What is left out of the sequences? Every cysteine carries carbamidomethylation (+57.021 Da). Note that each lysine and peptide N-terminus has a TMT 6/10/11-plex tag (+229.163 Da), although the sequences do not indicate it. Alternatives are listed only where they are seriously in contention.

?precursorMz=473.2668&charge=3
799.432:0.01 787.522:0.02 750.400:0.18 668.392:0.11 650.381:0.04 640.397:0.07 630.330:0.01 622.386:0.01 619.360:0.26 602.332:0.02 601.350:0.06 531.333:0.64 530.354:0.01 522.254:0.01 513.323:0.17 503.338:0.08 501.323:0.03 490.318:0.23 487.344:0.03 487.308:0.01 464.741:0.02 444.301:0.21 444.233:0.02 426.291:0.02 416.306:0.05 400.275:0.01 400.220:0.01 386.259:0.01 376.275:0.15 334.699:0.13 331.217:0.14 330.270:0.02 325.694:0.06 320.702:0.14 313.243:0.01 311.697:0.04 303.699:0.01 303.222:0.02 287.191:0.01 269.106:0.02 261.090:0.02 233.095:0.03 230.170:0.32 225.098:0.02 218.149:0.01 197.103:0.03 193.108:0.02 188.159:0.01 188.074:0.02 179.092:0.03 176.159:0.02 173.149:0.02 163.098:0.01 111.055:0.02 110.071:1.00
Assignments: 376.28 is y1 | 490.32 is y2 | 619.36 is y3 | 750.40 is y4 | 444.23 is y5^2 | 331.22 is b1 | 444.30 is b2 | 531.33 is b3 | 668.39 is b4 | 334.70 is b4^2 | 799.43 is b5 | 400.22 is b5^2 | 464.74 is b6^2 | 601.35 is y3-18 | 602.33 is y3-17 | 426.29 is b2-18 | 513.32 is b3-18 | 650.38 is b4-18 | 325.69 is b4-18^2 | 303.22 is a1 | 416.31 is a2 | 503.34 is a3 | 640.40 is a4 | 197.10 is SH-28 internal | 225.10 is SH internal | 233.10 is ME-28 internal | 261.09 is ME internal | 269.11 is HM internal | 110.07 is Imm-H | 230.17 is intact tag
Possible sequences:
1) TISHMENK (almost certain)
Formula: C55[13C]8H106N14[15N]2O18S
Intensity explained: 88%
Backbone bonds with an ion: 7 of 7
Observed mass: 1416.779 Da

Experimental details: organism=Drosophila melanogaster. Conditions of this sample: material: embryos; time: 18-24 h after egg laying; extract: anti-HA immunoprecipitation; mixed conditions: BRWD3-HA IP and Oregon-R control IP, 3 replicates each. The peptides result from digestion with trypsin. Spectra were recorded on Orbitrap Fusion using HCD fragmentation.